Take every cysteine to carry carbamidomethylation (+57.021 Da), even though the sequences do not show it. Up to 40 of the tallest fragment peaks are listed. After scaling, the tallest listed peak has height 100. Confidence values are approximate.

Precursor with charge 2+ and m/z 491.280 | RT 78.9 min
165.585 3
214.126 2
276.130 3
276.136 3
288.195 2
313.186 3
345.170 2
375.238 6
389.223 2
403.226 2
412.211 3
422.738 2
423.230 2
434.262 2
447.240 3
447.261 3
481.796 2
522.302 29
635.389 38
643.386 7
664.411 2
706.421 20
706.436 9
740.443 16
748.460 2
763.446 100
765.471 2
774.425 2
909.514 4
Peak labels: 375.24: y3 +SLR; 522.30: y4 +F; 635.39: y5 +L; 706.42: y6 +A; 763.45: y7 +G; 276.14: b3 +AFG; 447.24: y8-NH3²⁺
Putative peptide: AFGALFSLR 0.99
Molecular formula: C47H72N12O11
Matched intensity: 73%
Bonds covered: 5 of 8

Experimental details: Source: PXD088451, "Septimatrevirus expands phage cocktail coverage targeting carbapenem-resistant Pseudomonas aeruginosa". Digestion protease: trypsin. The spectra were recorded on timsTOF HT.